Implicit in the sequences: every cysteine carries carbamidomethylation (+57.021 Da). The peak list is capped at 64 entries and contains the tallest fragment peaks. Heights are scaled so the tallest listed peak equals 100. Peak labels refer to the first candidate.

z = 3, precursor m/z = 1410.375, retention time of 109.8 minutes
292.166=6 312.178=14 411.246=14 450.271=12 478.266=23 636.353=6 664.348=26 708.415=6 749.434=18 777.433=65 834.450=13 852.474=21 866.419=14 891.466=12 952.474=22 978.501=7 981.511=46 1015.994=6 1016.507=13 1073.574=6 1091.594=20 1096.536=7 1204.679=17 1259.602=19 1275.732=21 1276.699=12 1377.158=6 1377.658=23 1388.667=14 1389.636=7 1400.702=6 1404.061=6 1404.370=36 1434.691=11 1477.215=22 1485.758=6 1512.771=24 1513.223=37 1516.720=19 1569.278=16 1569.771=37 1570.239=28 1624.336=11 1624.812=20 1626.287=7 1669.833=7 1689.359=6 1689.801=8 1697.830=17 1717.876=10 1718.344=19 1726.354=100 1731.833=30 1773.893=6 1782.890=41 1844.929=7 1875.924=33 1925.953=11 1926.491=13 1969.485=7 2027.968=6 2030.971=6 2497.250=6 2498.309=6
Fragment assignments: 312.18 y2 +HR | 411.25 y3 +V | 708.42 y6 +PSI | 852.47 y8 +SG | 981.51 y9 +E | 1096.54 y10 +D | 1259.60 y11 +Y | 1388.67 y12 +E | 1516.72 y13 +Q | 1731.83 y15 +SK | 866.42 y15++ | 1844.93 y16 +I | 2030.97 y17 +W | 1015.99 y17++ | 1377.16 y23++ | 1477.22 y25++ +SL | 1569.28 y27++ +LA | 1697.83 y30++ +GSI | 1726.35 y31++ +G | 1782.89 y32++ +I | 1875.92 y33++ +W | 292.17 b2 +KY | 478.27 b4 +SV | 664.35 b5 +W | 777.43 b6 +I | 834.45 b7 +G | 891.47 b8 +G | 978.50 b9 +S | 1091.59 b10 +I | 1204.68 b11 +L | 1275.73 b12 +A | 2497.25 b22 | 1624.34 b28++ | 1689.36 y30-NH3++ | 1773.89 y32-H2O++ | 1073.57 b10-H2O | 450.27 a4 | 636.35 a5 | 749.43 a6 | 1404.06 precursor-H2O+++ | 1404.37 precursor-NH3+++ | 1377.66 y23++ M+1 | 1569.77 y27++ M+1
Assignment: KYSVWIGGSILASLSTFQQMWISKQEYDESGPSIVHR as its M+1 isotope [90%]
Modified residues: none
Molecular formula: C192H291N49O57S
Theoretical neutral mass: 4227.1099 Da
Neutral mass: 4228.103 Da (M+1 peak)

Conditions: Organism(s): Homo sapiens. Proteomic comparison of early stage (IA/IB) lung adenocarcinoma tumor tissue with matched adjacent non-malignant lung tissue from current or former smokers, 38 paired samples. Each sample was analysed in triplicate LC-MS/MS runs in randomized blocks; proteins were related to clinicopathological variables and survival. Experimental condition: material: lung tissue; clinical group: lung adenocarcinoma tumor; method: nanoLC-MS/MS, Q Exactive Plus, data-dependent, label-free. The protein sample was treated with trypsin for digestion. For these spectra the fragmentation method was HCD.